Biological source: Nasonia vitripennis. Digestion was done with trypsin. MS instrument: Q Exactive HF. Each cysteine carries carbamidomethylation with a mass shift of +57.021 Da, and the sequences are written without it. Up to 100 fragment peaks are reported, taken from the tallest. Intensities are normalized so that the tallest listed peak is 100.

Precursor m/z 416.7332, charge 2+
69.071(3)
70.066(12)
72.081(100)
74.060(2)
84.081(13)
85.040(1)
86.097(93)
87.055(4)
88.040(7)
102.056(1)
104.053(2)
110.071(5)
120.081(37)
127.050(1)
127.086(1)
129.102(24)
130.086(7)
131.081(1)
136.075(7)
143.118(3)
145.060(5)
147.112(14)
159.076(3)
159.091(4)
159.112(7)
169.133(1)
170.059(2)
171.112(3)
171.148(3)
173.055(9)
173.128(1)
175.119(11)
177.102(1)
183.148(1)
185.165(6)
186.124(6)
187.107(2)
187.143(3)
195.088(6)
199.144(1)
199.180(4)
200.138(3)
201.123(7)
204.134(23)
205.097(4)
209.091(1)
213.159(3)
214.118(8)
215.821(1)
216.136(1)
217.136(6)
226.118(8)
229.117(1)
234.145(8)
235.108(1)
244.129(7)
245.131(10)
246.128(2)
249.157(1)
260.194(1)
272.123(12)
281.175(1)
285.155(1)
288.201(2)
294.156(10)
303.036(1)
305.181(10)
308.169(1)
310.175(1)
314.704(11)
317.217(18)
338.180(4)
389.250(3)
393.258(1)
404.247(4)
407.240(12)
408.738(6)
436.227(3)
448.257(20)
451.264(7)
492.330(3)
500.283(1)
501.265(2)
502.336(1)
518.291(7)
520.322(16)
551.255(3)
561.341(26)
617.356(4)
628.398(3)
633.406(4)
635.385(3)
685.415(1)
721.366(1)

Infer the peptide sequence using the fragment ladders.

With a charge of 2+, the precursor at m/z 416.7332 amounts to 831.452 Da as a neutral molecule.

Beginning at water plus a proton (19.018), read the y ions from the C-terminus:
y1 147.112: +128.094 = K
y2 204.134: +57.022 = G
y3 317.217: +113.083 = L/I
y4 448.257: +131.040 = M
y5 561.341: +113.084 = L/I
Interval from the last y ion to the full peptide (MH+): 271.12 = a gap consistent with D + R

The b-ion series, read from the N-terminus, with a start of 1.007 (one proton):
b2 173.055: +172.048 = a gap consistent with D + G
b3 272.123: +99.068 = V

That gives <172.048>VLMLGK; these steps do not settle the rest. Leu and Ile weigh the same, so both are written L.

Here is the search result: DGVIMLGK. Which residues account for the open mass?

- DG: calculated 172.048, observed 172.048
Peptide mass: 831.452 Da (calculated).

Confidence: confident, 99%
Marked peaks:
| m/z | ion |
|---|---|
| 72.08 | imm. V |
| 86.10 | imm. L/I |
| 561.34 | y5 |
| 129.10 | y1-H2O |
| 204.13 | y2 |
| 448.26 | y4 |
| 317.22 | y3 |
| 147.11 | y1 |
| 84.08 | imm. K-NH3 |
| 272.12 | b3 |
| 245.13 | internal IM |
| 173.06 | b2 |
| 130.09 | y1-NH3 |
| 244.13 | a3 |
| 88.04 | a1 |
| 186.12 | y2-H2O |
| 217.14 | internal IM-CO |
| 185.17 | internal VI-CO |
| 145.06 | a2 |
| 171.11 | internal LG |
| 213.16 | internal VI |
| 143.12 | internal LG-CO |
| 187.11 | y2-NH3 |
| 104.05 | imm. M |
| 281.18 | y5²⁺ |